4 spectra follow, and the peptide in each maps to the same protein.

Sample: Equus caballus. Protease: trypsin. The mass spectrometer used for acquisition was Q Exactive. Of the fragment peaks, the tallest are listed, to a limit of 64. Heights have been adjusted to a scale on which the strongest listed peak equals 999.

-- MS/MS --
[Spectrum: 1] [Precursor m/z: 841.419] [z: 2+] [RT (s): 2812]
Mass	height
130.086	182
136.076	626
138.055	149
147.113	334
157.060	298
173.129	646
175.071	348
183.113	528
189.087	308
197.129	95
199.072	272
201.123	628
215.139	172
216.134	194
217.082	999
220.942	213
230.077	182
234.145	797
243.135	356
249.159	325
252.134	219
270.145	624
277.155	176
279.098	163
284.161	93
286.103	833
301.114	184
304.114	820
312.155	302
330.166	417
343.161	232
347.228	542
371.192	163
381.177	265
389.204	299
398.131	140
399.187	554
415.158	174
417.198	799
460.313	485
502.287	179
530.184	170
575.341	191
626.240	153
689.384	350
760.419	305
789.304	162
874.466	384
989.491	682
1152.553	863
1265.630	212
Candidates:
1. ISSELYDNANDLLSK (secure)
Peaks accounted for: 130.086 = y1-NH3+, 136.076 = immonium Y, 147.113 = y1+, 157.060 = internal SS-H2O, 173.129 = a2+, 175.071 = internal SS, 183.113 = b2-H2O+, 189.087 = internal SE-CO, 199.072 = internal SE-H2O, 201.123 = b2+, 215.139 = internal EL-CO, 216.134 = y2-H2O+, 217.082 = internal SE, 230.077 = internal DN, 234.145 = y2+, 243.135 = internal EL, 249.159 = internal LY-CO, 270.145 = b3-H2O+, 277.155 = internal LY, 279.098 = internal YD, 286.103 = internal SSE-H2O, 301.114 = internal DNA, 304.114 = internal SSE, 312.155 = internal SEL-H2O, 330.166 = internal SEL, 343.161 = internal NDL, 347.228 = y3+, 389.204 = a4+, 399.187 = b4-H2O+, 415.158 = internal DNAN, 417.198 = b4+, 460.313 = y4+, 575.341 = y5+, 689.384 = y6+, 760.419 = y7+, 874.466 = y8+, 989.491 = y9+, 1152.553 = y10+, 1265.630 = y11+

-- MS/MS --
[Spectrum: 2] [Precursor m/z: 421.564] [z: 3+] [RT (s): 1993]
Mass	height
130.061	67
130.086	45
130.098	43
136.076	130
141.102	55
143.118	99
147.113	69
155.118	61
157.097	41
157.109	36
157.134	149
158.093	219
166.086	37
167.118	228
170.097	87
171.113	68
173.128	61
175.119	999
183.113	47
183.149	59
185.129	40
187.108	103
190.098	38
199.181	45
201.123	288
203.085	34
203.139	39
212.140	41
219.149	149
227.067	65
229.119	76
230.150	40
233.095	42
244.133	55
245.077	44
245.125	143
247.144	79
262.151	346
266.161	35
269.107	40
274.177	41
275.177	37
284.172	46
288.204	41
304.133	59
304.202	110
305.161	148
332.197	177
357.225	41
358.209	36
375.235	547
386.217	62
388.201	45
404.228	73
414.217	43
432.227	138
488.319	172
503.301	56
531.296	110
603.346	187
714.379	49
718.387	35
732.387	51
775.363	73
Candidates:
1. KTMAVEDIISR (secure)
Peaks accounted for: 143.118 = internal AV-CO, 157.109 = y1-H2O+, 158.093 = y1-NH3+, 171.113 = internal AV, 173.128 = internal IS-CO, 175.119 = y1+, 183.113 = internal IS-H2O, 201.123 = internal IS, 203.085 = internal MA, 212.140 = b2-H2O+, 227.067 = internal ED-H2O, 229.119 = internal VE, 230.150 = b2+, 233.095 = internal TM, 245.077 = internal ED, 245.125 = y2-NH3+, 262.151 = y2+, 304.133 = internal TMA, 357.225 = y3-H2O+, 358.209 = y3-NH3+, 375.235 = y3+, 414.217 = b4-H2O+, 432.227 = b4+, 488.319 = y4+, 503.301 = a5+, 531.296 = b5+, 603.346 = y5+, 714.379 = y6-H2O+, 732.387 = y6+, 775.363 = b7+

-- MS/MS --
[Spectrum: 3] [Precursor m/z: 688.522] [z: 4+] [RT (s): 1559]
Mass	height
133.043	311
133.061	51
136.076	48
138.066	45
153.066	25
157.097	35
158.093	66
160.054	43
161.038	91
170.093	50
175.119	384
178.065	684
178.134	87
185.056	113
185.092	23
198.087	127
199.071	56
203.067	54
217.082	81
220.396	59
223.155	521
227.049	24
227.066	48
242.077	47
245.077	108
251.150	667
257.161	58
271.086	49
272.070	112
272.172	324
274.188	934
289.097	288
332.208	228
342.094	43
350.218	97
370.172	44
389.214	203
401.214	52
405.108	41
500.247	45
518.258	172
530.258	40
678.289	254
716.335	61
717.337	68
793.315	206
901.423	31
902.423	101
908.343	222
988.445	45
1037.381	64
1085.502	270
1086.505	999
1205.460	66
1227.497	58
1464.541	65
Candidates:
1. HLVC[+57.0215]NGDRDC[+57.0215]LDGSDEDDC[+57.0215]EDVR (secure)
Peaks accounted for: 133.043 = immonium C(cam), 158.093 = y1-NH3+, 175.119 = y1+, 185.056 = internal SD-H2O, 203.067 = internal SD, 217.082 = internal DE-CO, 223.155 = a2+, 227.066 = internal DE-H2O, 245.077 = internal DE, 251.150 = b2+, 257.161 = y2-NH3+, 274.188 = y2+, 332.208 = b3-H2O+, 350.218 = b3+, 389.214 = y3+, 405.108 = internal DC[+57.0215]E, 500.247 = y4-H2O+, 518.258 = y4+, 678.289 = y5+, 793.315 = y6+, 908.343 = y7+, 1037.381 = y8+, 1227.497 = b10+
Apparently also in the isolation window: C[+57.0215]QPSGQWEEPR (2+, m/z 687.30): 272.172 = y2+, 289.097 = b2+, 401.214 = y3+, 530.258 = y4+, 716.335 = y5+, 901.423 = y7+, 988.445 = y8+, 1085.502 = y9+

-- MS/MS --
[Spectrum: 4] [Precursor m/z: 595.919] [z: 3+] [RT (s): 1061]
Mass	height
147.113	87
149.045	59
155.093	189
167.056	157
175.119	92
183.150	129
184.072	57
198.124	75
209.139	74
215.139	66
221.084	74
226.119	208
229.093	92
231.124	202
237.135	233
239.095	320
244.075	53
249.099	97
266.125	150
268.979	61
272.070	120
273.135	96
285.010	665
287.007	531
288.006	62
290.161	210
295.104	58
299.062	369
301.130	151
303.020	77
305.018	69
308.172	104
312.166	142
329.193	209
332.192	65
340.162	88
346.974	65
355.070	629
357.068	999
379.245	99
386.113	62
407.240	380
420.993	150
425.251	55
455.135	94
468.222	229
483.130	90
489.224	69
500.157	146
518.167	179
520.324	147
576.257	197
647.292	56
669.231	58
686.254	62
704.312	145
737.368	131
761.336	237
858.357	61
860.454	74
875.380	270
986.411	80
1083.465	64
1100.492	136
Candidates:
1. EC[+57.0215]NNPAPQNGGASC[+57.0215]PGR (secure)
Peaks accounted for: 175.119 = y1+, 229.093 = internal NGG, 272.070 = b2-H2O+, 312.166 = y3-NH3+, 329.193 = y3+, 340.162 = internal PQN, 386.113 = b3-H2O+, 489.224 = y4+, 500.157 = b4-H2O+, 518.167 = b4+, 576.257 = y5+, 647.292 = y6+, 669.231 = b6-NH3+, 686.254 = b6+, 704.312 = y7+, 761.336 = y8+, 858.357 = y9-NH3+, 875.380 = y9+, 986.411 = y10-NH3+, 1083.465 = y11-NH3+, 1100.492 = y11+

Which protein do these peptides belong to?
Complement C8 alpha chain (C8A, A0A5F5PQS3).

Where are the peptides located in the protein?
HLVCNGDRDCLDGSDEDDCEDVR (115-137), ISSELYDNANDLLSK (228-242), KTMAVEDIISR (417-427), ECNNPAPQNGGASCPGR (566-582).

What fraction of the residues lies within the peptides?
66 of 589 residues; coverage 11%.